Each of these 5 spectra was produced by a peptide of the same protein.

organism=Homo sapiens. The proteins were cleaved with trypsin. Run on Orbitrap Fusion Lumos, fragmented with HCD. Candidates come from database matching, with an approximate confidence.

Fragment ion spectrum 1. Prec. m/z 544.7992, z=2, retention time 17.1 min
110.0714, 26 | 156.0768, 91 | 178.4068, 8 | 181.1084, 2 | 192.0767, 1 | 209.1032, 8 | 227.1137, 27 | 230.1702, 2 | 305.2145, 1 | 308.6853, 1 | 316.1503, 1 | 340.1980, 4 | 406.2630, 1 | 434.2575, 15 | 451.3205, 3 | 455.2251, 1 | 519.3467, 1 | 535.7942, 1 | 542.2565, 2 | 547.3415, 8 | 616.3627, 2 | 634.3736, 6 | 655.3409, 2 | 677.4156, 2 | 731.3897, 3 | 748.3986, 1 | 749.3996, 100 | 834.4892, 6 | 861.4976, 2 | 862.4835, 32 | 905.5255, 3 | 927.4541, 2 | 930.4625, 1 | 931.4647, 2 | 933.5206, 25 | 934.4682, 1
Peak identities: 156.0768 (y1 +H), 227.1137 (y2 +A), 340.1980 (y3 +I), 455.2251 (y4 +D), 542.2565 (y5 +S), 655.3409 (y6 +L), 434.2575 (b1 +[+304.2071]-E), 547.3415 (b2 +L), 634.3736 (b3 +S), 749.3996 (b4 +D), 862.4835 (b5 +I), 933.5206 (b6 +A), 209.1032 (y2-H2O), 616.3627 (b3-H2O), 731.3897 (b4-H2O), 406.2630 (a1), 519.3467 (a2), 834.4892 (a5), 905.5255 (a6), 535.7942 (precursor-H2O++), 316.1503 (int LSD), 110.0714 (Imm-H), 305.2145 (whole tag)
Matches:
  [+304.2071]-ELSDIAH - 99%

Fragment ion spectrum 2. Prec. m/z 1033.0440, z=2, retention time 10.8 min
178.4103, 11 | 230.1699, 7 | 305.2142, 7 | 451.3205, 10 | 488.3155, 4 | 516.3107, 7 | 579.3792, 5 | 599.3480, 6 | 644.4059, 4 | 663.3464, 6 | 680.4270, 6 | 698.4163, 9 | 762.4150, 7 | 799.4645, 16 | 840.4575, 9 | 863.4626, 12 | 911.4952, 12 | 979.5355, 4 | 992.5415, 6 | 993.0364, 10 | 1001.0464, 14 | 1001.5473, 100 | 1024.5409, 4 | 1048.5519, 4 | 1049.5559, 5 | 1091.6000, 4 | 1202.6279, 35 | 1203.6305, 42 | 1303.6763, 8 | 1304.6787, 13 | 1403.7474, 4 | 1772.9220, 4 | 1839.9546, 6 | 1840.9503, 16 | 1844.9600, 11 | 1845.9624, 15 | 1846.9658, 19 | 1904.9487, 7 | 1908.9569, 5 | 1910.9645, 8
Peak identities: 451.3205 (y1 +K[+304.2071]), 579.3792 (y2 +Q), 680.4270 (y3 +T), 840.4575 (y4 +C[+57.0215]), 911.4952 (y5 +A), 1048.5519 (y6 +H), 1202.6279 (y8 +PG), 1303.6763 (y9 +T), 516.3107 (b2 +[+304.2071]-PN), 663.3464 (b3 +M[+15.9949]), 762.4150 (b4 +V), 863.4626 (b5 +T), 599.3480 (b3-CH4SO), 698.4163 (b4-CH4SO), 799.4645 (b5-CH4SO), 488.3155 (a2), 1001.0464 (precursor-CH4SO++), 1024.5409 (precursor-NH3++), 305.2142 (whole tag), 1049.5559 (y6 isotope), 1203.6305 (y8 isotope), 1304.6787 (y9 isotope)
Matches:
  [+304.2071]-PNM[+15.9949]VTPGHAC[+57.0215]TQK[+304.2071] - 99%

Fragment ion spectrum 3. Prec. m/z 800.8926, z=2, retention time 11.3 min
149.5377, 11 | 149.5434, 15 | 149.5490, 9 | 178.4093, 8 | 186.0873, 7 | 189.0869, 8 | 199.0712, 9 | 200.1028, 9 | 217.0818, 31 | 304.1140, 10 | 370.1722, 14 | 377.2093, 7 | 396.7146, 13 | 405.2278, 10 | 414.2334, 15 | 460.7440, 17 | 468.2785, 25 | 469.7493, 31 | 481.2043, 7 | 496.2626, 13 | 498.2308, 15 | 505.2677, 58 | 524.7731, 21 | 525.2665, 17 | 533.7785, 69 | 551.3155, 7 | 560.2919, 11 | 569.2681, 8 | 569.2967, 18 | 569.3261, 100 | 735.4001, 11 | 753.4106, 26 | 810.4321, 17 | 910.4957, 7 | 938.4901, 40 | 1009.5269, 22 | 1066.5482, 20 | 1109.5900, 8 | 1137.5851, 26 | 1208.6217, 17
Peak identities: 468.2785 (b1 +[+304.2071]-Y), 569.3261 (b2 +T), 753.4106 (b4 +PS), 810.4321 (b5 +G), 938.4901 (b6 +Q), 1009.5269 (b7 +A), 1066.5482 (b8 +G), 1137.5851 (b9 +A), 1208.6217 (b10 +A), 217.0818 (y2-H2O), 304.1140 (y3-H2O), 551.3155 (b2-H2O), 735.4001 (b4-H2O), 910.4957 (a6), 1109.5900 (a9), 186.0873 (int GQ), 200.1028 (int QA), 370.1722 (int PSGQ), 498.2308 (int PSGQAG)
Matches:
  [+304.2071]-YTPSGQAGAAASES - 99%

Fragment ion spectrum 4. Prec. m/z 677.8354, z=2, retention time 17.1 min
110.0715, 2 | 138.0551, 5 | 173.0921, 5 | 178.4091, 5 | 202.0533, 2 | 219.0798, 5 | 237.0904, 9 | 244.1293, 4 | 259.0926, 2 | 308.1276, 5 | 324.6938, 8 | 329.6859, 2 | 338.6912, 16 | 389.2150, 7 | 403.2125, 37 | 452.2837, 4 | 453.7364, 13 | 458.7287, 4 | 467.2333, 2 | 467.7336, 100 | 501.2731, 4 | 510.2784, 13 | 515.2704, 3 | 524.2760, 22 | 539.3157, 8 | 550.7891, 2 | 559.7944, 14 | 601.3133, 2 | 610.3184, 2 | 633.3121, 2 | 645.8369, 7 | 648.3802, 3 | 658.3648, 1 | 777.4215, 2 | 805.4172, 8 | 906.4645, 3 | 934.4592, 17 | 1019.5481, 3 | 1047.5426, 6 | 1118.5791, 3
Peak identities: 237.0904 (y2 +M[+15.9949]A), 308.1276 (y3 +A), 452.2837 (b1 +[+304.2071]-F), 539.3157 (b2 +S), 805.4172 (b4 +HE), 403.2125 (b4++), 934.4592 (b5 +E), 467.7336 (b5++), 1047.5426 (b6 +I), 524.2760 (b6++), 1118.5791 (b7 +A), 559.7944 (b7++), 633.3121 (b8++ +M[+15.9949]), 173.0921 (y2-CH4SO), 219.0798 (y2-H2O), 244.1293 (y3-CH4SO), 658.3648 (b3-H2O), 458.7287 (b5-H2O++), 515.2704 (b6-H2O++), 550.7891 (b7-H2O++), 648.3802 (a3), 777.4215 (a4), 906.4645 (a5), 1019.5481 (a6), 645.8369 (precursor-CH4SO++), 259.0926 (int EE), 110.0715 (Imm-H)
Matches:
  [+304.2071]-FSHEEIAM[+15.9949]A - 99%

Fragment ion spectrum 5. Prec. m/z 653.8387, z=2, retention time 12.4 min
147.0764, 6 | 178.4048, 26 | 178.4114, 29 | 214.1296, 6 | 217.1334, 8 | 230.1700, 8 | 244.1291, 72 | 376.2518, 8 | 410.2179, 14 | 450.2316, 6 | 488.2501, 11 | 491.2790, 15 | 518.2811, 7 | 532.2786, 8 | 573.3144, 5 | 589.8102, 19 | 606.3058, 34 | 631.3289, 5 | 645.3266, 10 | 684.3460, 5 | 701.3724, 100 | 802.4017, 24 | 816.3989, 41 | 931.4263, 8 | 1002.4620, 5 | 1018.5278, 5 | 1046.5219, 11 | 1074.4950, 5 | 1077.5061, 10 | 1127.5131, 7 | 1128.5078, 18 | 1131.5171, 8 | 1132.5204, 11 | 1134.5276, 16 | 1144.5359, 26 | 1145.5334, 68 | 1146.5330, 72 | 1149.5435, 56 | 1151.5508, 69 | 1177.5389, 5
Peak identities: 147.0764 (y1 +Q), 244.1291 (y2 +P), 488.2501 (y4 +PF), 701.3724 (y6 +GR), 816.3989 (y7 +D), 931.4263 (y8 +D), 376.2518 (b1 +[+304.2071]-A), 491.2790 (b2 +D), 606.3058 (b3 +D), 410.2179 (b5++ +GR), 532.2786 (b7++ +PF), 684.3460 (y6-NH3), 802.4017 (b5-NH3), 450.2316 (b6-NH3++), 1046.5219 (b7-NH3), 645.3266 (precursor-NH3++), 214.1296 (int GR)
Matches:
  [+304.2071]-ADDGRPFPQ - 99%

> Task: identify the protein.
Fructose-bisphosphate aldolase A (ALDOA, P04075).

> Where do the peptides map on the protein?
ELSDIAH (15-21), ADDGRPFPQ (88-96), PNMVTPGHACTQK (231-243), FSHEEIAMA (244-252), YTPSGQAGAAASES (343-356).

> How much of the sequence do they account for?
The sequence coverage is 52 of 364 residues, equal to 14%.